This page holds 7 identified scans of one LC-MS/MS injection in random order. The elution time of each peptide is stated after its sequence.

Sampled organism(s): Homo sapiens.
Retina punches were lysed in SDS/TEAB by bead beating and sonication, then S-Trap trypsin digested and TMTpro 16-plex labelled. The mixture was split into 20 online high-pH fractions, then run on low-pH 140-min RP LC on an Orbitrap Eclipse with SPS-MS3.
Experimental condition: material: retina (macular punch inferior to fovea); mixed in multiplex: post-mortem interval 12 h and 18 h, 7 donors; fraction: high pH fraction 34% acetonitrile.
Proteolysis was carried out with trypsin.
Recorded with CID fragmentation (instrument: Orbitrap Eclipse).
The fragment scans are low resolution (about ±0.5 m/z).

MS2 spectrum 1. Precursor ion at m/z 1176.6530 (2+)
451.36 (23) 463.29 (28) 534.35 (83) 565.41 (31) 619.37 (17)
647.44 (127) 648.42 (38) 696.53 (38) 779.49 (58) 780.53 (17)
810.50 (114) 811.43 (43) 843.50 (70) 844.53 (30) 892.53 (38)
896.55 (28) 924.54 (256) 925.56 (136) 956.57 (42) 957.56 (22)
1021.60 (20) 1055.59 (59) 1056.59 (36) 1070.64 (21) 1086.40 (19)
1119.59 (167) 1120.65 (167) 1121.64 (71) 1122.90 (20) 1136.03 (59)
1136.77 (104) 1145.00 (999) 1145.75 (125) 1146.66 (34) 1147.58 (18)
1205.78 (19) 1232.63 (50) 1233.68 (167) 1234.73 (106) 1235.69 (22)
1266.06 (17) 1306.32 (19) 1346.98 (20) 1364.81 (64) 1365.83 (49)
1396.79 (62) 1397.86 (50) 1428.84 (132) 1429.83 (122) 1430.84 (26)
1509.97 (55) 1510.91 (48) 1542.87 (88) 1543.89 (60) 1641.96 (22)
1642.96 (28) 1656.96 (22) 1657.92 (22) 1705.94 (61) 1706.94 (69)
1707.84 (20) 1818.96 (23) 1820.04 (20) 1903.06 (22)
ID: [TMTpro]-SAAIYNPVIYIM[Oxidation]MNK[TMTpro]
Confidence: 0.95
Fragment assignments: 451.36 -> y1 +K[TMTpro] | 565.41 -> y2 +N | 696.53 -> y3 +M | 843.50 -> y4 +M[Oxidation] | 956.57 -> y5 +I | 1119.59 -> y6 +Y | 1232.63 -> y7 +I | 1428.84 -> y9 +PV | 1542.87 -> y10 +N | 1705.94 -> y11 +Y | 1818.96 -> y12 +I | 463.29 -> b2 +[TMTpro]-SA | 534.35 -> b3 +A | 647.44 -> b4 +I | 810.50 -> b5 +Y | 924.54 -> b6 +N | 1021.60 -> b7 +P | 1120.65 -> b8 +V | 1233.68 -> b9 +I | 1396.79 -> b10 +Y | 1509.97 -> b11 +I | 1656.96 -> b12 +M[Oxidation] | 896.55 -> a6 | 648.42 -> b4 M+1 | 811.43 -> b5 M+1 | 844.53 -> y4 M+1 | 925.56 -> b6 M+1 | 957.56 -> y5 M+1 | 1121.64 -> b8 M+1 | 1234.73 -> b9 M+1 | 1397.86 -> b10 M+1 | 1429.83 -> y9 M+1 | 1510.91 -> b11 M+1 | 1543.89 -> y10 M+1 | 1657.92 -> b12 M+1 | 1706.94 -> y11 M+1 | 1820.04 -> y12 M+1
Elution time: 86.3 minutes

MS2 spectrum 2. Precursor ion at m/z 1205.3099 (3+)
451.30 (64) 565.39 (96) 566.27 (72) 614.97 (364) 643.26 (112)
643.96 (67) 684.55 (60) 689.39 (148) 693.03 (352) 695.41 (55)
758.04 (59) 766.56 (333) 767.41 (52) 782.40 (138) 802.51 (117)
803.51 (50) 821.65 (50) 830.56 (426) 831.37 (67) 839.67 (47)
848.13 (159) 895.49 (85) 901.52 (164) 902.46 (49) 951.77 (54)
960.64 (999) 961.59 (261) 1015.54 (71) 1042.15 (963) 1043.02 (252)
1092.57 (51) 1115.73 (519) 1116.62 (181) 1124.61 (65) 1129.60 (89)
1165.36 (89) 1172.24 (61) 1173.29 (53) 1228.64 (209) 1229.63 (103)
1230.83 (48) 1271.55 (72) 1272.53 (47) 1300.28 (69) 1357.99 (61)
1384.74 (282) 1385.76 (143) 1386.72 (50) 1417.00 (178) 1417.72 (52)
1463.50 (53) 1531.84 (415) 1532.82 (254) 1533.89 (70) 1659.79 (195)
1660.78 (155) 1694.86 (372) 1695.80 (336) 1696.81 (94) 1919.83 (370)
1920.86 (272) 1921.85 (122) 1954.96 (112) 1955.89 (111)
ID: [TMTpro]-DVGILVNNVGVFYPYPQYFTQLSEDK[TMTpro]
Confidence: 0.99
Fragment assignments: 451.30 -> y1 +K[TMTpro] | 695.41 -> y3 +ED | 782.40 -> y4 +S | 895.49 -> y5 +L | 1124.61 -> y7 +TQ | 1271.55 -> y8 +F | 1659.79 -> y11 +PQY | 830.56 -> y11²⁺ | 1919.83 -> y13 +PY | 960.64 -> y13²⁺ | 1042.15 -> y14²⁺ +Y | 1115.73 -> y15²⁺ +F | 1165.36 -> y16²⁺ +V | 1300.28 -> y19²⁺ +NVG | 1463.50 -> y22²⁺ +LVN | 689.39 -> b4 | 802.51 -> b5 +L | 901.52 -> b6 +V | 1015.54 -> b7 +N | 1129.60 -> b8 +N | 565.39 -> b8²⁺ | 1228.64 -> b9 +V | 614.97 -> b9²⁺ | 643.26 -> b10²⁺ +G | 1384.74 -> b11 +V | 693.03 -> b11²⁺ | 1531.84 -> b12 +F | 766.56 -> b12²⁺ | 1694.86 -> b13 +Y | 848.13 -> b13²⁺ | 1954.96 -> b15 +PY | 1172.24 -> b18²⁺ +PQY | 1417.00 -> b22²⁺ | 1417.72 -> y9-NH3 | 803.51 -> b5 M+1 | 902.46 -> b6 M+1 | 1229.63 -> b9 M+1 | 1272.53 -> y8 M+1 | 1385.76 -> b11 M+1 | 1532.82 -> b12 M+1 | 1660.78 -> y11 M+1 | 1695.80 -> b13 M+1 | 1920.86 -> y13 M+1 | 1955.89 -> b15 M+1
Elution time: 108.4 minutes

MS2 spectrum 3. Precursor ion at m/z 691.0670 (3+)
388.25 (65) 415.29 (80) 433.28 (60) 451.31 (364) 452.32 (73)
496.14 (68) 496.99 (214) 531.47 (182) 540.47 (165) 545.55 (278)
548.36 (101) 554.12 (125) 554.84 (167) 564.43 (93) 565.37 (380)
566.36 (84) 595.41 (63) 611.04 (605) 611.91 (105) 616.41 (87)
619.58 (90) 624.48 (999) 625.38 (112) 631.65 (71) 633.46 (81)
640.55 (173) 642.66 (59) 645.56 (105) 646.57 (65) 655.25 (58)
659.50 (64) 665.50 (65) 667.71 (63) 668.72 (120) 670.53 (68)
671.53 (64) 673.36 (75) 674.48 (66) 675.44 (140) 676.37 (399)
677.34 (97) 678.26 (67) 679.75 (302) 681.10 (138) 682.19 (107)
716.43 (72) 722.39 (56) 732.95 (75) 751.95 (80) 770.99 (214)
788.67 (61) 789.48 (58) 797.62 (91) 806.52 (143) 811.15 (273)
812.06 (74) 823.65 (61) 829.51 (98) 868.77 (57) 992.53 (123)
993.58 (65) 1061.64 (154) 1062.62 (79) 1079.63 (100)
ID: [TMTpro]-QPSVIYSWIQNK[TMTpro]
Confidence: 0.99
Fragment assignments: 451.31 -> y1 +K[TMTpro] | 565.37 -> y2 +N | 806.52 -> y4 +IQ | 716.43 -> b4 | 829.51 -> b5 +I | 633.46 -> b8²⁺ +YSW | 548.36 -> y2-NH3 | 675.44 -> y3-H2O | 676.37 -> y3-NH3 | 624.48 -> b8-H2O²⁺ | 681.10 -> b9-H2O²⁺ | 496.99 -> b6²⁺ or y5²⁺ | 531.47 -> b7-H2O²⁺ or y6-H2O²⁺ | 540.47 -> y6²⁺ or b7²⁺ | 811.15 -> b11²⁺ or y11-H2O²⁺ | 992.53 -> y5 or b6 | 1061.64 -> y6-H2O or b7-H2O | 1079.63 -> y6 or b7 | 452.32 -> y1 M+1 | 566.36 -> y2 M+1 | 677.34 -> y3-NH3 M+1
Elution time: 81.0 minutes

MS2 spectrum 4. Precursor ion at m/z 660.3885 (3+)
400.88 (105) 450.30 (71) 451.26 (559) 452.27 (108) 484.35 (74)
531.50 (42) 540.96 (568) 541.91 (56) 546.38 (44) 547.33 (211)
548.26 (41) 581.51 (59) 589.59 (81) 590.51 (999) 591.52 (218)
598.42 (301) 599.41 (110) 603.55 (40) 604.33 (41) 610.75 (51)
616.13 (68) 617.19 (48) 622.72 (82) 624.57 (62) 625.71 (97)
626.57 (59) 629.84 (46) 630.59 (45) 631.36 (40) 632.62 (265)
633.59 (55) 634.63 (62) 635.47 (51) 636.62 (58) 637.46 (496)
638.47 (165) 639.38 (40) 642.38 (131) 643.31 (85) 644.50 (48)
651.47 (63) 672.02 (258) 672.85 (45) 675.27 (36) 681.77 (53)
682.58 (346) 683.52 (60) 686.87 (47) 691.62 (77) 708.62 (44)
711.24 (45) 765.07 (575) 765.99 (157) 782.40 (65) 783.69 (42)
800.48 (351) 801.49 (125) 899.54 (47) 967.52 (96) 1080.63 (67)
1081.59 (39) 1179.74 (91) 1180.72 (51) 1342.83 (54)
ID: [TMTpro]-TLLYDGLVYWK[TMTpro]
Confidence: 0.99
Fragment assignments: 451.26 -> y1 +K[TMTpro] | 637.46 -> y2 +W | 800.48 -> y3 +Y | 400.88 -> y3²⁺ | 899.54 -> y4 +V | 450.30 -> y4²⁺ | 967.52 -> b6 | 484.35 -> b6²⁺ | 1080.63 -> b7 +L | 540.96 -> b7²⁺ | 1179.74 -> b8 +V | 590.51 -> b8²⁺ | 1342.83 -> b9 +Y | 672.02 -> b9²⁺ | 765.07 -> b10²⁺ +W | 452.27 -> y1 M+1 | 638.47 -> y2 M+1 | 801.49 -> y3 M+1 | 1081.59 -> b7 M+1 | 1180.72 -> b8 M+1
Elution time: 93.9 minutes

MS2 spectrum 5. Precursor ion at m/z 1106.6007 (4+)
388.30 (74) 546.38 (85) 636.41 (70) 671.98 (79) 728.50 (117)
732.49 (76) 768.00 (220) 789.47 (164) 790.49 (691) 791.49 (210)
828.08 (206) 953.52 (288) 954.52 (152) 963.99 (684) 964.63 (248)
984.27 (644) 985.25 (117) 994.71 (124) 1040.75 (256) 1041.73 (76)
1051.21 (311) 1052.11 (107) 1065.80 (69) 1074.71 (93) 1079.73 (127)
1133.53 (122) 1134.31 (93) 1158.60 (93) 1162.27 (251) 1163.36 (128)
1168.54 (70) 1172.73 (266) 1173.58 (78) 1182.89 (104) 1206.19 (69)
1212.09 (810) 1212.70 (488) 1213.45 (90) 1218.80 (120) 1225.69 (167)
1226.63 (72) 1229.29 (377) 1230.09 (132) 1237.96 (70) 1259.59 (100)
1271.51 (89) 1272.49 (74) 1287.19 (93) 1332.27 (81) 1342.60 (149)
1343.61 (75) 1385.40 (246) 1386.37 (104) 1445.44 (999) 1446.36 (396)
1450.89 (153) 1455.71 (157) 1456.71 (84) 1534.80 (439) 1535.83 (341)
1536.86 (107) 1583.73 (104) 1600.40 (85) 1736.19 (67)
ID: [TMTpro]-EEFQQYAAALQAGM[Oxidation]EIGWLK[TMTpro]PVIGSQYPLEK[TMTpro]
Confidence: 0.99
Fragment assignments: 790.49 -> y4 | 953.52 -> y5 +Y | 1168.54 -> y7 +SQ | 1225.69 -> y8 +G | 1534.80 -> y11 +PVI | 768.00 -> y11²⁺ | 984.27 -> y12²⁺ +K[TMTpro] | 1040.75 -> y13²⁺ +L | 1162.27 -> y15²⁺ +GW | 1218.80 -> y16²⁺ +I | 1385.40 -> y19²⁺ +GM[Oxidation]E | 1271.51 -> b8 | 636.41 -> b8²⁺ | 1342.60 -> b9 +A | 671.98 -> b9²⁺ | 1455.71 -> b10 +L | 728.50 -> b10²⁺ | 1583.73 -> b11 +Q | 828.08 -> b12²⁺ +A | 994.71 -> b15²⁺ +GM[Oxidation]E | 1051.21 -> b16²⁺ +I | 1079.73 -> b17²⁺ +G | 1172.73 -> b18²⁺ +W | 1229.29 -> b19²⁺ +L | 1445.44 -> b20²⁺ +K[TMTpro] | 1736.19 -> b26²⁺ | 791.49 -> y4 M+1 | 954.52 -> y5 M+1 | 1226.63 -> y8 M+1 | 1272.49 -> b8 M+1 | 1343.61 -> b9 M+1 | 1456.71 -> b10 M+1 | 1535.83 -> y11 M+1
Elution time: 104.7 minutes

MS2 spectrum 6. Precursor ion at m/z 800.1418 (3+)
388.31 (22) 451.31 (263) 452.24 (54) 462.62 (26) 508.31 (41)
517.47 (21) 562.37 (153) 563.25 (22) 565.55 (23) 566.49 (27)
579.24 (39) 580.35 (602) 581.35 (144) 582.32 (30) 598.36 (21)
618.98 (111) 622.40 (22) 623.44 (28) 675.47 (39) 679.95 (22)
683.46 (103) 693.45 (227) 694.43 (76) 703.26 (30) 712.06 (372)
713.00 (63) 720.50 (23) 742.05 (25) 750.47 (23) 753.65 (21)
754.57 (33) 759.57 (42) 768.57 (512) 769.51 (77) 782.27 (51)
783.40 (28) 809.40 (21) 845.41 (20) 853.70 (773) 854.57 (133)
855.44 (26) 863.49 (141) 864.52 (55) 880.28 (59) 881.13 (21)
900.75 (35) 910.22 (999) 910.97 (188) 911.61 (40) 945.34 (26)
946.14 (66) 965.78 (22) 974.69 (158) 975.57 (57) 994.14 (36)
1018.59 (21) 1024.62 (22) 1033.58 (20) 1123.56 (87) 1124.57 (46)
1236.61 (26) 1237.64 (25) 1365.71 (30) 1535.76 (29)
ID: [TMTpro]-IYDITNVLEGIGLIEK[TMTpro]
Confidence: 0.99
Fragment assignments: 451.31 -> y1 +K[TMTpro] | 580.35 -> y2 +E | 693.45 -> y3 +I | 863.49 -> y5 +GL | 1033.58 -> y7 +GI | 517.47 -> y7²⁺ | 809.40 -> b4 | 1024.62 -> b6 +TN | 1123.56 -> b7 +V | 1236.61 -> b8 +L | 618.98 -> b8²⁺ | 1365.71 -> b9 +E | 683.46 -> b9²⁺ | 712.06 -> b10²⁺ +G | 1535.76 -> b11 +I | 768.57 -> b11²⁺ | 853.70 -> b13²⁺ +GL | 910.22 -> b14²⁺ +I | 974.69 -> b15²⁺ +E | 675.47 -> y3-H2O | 562.37 -> y2-H2O or b7²⁺ | 452.24 -> y1 M+1 | 694.43 -> y3 M+1 | 864.52 -> y5 M+1 | 1124.57 -> b7 M+1 | 1237.64 -> b8 M+1
Elution time: 116.2 minutes

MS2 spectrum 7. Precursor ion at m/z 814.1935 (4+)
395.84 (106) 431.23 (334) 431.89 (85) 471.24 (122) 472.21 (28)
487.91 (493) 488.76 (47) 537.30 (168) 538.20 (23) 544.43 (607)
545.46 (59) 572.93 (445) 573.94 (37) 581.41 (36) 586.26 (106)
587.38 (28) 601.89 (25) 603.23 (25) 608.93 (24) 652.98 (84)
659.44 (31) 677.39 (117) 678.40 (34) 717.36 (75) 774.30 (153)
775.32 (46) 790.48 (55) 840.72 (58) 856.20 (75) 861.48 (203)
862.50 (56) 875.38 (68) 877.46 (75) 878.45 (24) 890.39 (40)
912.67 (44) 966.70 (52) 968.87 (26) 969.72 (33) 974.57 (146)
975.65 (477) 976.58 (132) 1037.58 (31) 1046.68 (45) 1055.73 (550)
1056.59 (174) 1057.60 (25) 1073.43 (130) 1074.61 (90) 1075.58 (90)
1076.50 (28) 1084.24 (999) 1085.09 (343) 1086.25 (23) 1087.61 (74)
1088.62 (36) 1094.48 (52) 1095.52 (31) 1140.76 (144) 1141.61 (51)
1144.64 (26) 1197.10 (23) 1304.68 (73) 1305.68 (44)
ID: [TMTpro]-LSTAIALIGC[Carbamidomethyl]PPLVLLDEPTTGMDPQAR
Confidence: 0.99
Fragment assignments: 471.24 -> y4 | 586.26 -> y5 +D | 717.36 -> y6 +M | 774.30 -> y7 +G | 875.38 -> y8 +T | 1073.43 -> y10 +PT | 537.30 -> y10²⁺ | 601.89 -> y11²⁺ +E | 975.65 -> y18²⁺ | 1055.73 -> y19²⁺ +C[Carbamidomethyl] | 1084.24 -> y20²⁺ +G | 1140.76 -> y21²⁺ +I | 1197.10 -> y22²⁺ +L | 677.39 -> b4 | 790.48 -> b5 +I | 395.84 -> b5²⁺ | 861.48 -> b6 +A | 431.23 -> b6²⁺ | 974.57 -> b7 +L | 487.91 -> b7²⁺ | 1087.61 -> b8 +I | 544.43 -> b8²⁺ | 1144.64 -> b9 +G | 572.93 -> b9²⁺ | 1304.68 -> b10 +C[Carbamidomethyl] | 652.98 -> b10²⁺ | 912.67 -> b15²⁺ | 472.21 -> y4 M+1 | 587.38 -> y5 M+1 | 678.40 -> b4 M+1 | 775.32 -> y7 M+1 | 862.50 -> b6 M+1 | 1074.61 -> y10 M+1 | 1088.62 -> b8 M+1 | 1305.68 -> b10 M+1
Elution time: 115.1 minutes